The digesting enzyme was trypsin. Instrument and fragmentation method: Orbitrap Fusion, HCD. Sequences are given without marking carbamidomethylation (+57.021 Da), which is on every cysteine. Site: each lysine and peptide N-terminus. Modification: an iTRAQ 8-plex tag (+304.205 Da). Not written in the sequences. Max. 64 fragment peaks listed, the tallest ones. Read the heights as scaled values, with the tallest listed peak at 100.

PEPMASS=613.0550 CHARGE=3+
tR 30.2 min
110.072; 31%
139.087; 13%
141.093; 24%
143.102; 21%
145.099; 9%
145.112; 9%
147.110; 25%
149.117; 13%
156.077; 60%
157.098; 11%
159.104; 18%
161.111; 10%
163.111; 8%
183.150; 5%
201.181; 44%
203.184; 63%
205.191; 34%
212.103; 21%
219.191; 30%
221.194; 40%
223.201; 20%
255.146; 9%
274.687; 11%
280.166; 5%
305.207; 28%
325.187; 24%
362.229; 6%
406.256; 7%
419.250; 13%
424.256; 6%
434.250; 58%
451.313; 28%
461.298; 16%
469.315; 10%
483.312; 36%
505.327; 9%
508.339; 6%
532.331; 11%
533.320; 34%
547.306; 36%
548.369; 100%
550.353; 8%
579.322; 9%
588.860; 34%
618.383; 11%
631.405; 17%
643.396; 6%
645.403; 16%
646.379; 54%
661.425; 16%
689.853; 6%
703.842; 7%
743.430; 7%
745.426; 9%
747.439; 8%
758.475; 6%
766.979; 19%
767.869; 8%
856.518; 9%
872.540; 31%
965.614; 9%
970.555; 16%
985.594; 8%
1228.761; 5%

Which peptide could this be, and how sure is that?
EVKPNIPK
How sure: secure, 98%

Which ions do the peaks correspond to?
274.687: y2++; 305.207: intact tag; 325.187: int PNI; 406.256: a1; 434.250: b1; 451.313: y1; 483.312: b3++; 505.327: a2; 533.320: b2; 548.369: y2; 588.860: b5++; 645.403: b6++; 758.475: y4-NH3; 872.540: y5; 965.614: b3

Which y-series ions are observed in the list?
y1, y2 and y5.